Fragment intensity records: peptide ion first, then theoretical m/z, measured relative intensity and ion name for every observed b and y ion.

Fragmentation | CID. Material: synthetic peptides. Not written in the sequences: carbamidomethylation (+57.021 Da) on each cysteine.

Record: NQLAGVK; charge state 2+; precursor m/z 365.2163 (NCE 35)
- 147.113 (12) = y1,
- 243.109 (54) = b2,
- 244.166 (11) = y5²⁺,
- 246.181 (3) = y2,
- 303.203 (17) = y3,
- 308.195 (14) = y6²⁺,
- 356.193 (73) = b3,
- 374.240 (28) = y4,
- 427.230 (8) = b4,
- 484.251 (2) = b5,
- 487.324 (100) = y5,
- 583.320 (5) = b6,
- 615.382 (5) = y6

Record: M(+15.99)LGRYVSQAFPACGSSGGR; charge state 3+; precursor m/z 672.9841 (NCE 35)
- 232.117 (1) = y5²⁺,
- 232.140 (1) = y2,
- 237.628 (1) = b4²⁺,
- 261.127 (1) = b2,
- 289.162 (1) = y3,
- 318.148 (1) = b3,
- 319.160 (1) = b5²⁺,
- 368.694 (1) = b6²⁺,
- 376.161 (2) = y8²⁺,
- 376.194 (2) = y4,
- 412.210 (1) = b7²⁺,
- 424.688 (51) = y9²⁺,
- 463.226 (2) = y5,
- 474.249 (1) = b4,
- 476.239 (4) = b8²⁺,
- 498.222 (13) = y10²⁺,
- 511.758 (31) = b9²⁺,
- 520.247 (8) = y6,
- 533.740 (2) = y11²⁺,
- 585.292 (95) = b10²⁺,
- 633.819 (6) = b11²⁺,
- 637.313 (6) = b5,
- 641.286 (8) = y13²⁺,
- 680.278 (6) = y7,
- 736.381 (5) = b6,
- 749.352 (7) = b13²⁺,
- 751.315 (11) = y8,
- 772.352 (2) = y15²⁺,
- 777.863 (3) = b14²⁺,
- 823.413 (2) = b7,
- 848.368 (100) = y9,
- 850.402 (10) = y16²⁺,
- 893.406 (3) = b17²⁺,
- 921.917 (1) = b18²⁺,
- 935.455 (2) = y18²⁺,
- 951.472 (2) = b8,
- 995.436 (7) = y10,
- 1022.509 (9) = b9,
- 1066.474 (1) = y11,
- 1169.577 (17) = b10,
- 1194.532 (1) = y12,
- 1266.630 (1) = b11,
- 1281.564 (1) = y13,
- 1337.667 (1) = b12

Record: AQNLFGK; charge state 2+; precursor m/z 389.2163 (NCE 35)
- 147.113 (3) = y1,
- 200.103 (34) = b2,
- 204.134 (13) = y2,
- 289.668 (1) = y5²⁺,
- 314.146 (5) = b3,
- 351.203 (13) = y3,
- 353.698 (12) = y6²⁺,
- 427.230 (7) = b4,
- 464.287 (11) = y4,
- 574.298 (8) = b5,
- 578.330 (100) = y5,
- 631.320 (3) = b6,
- 706.388 (2) = y6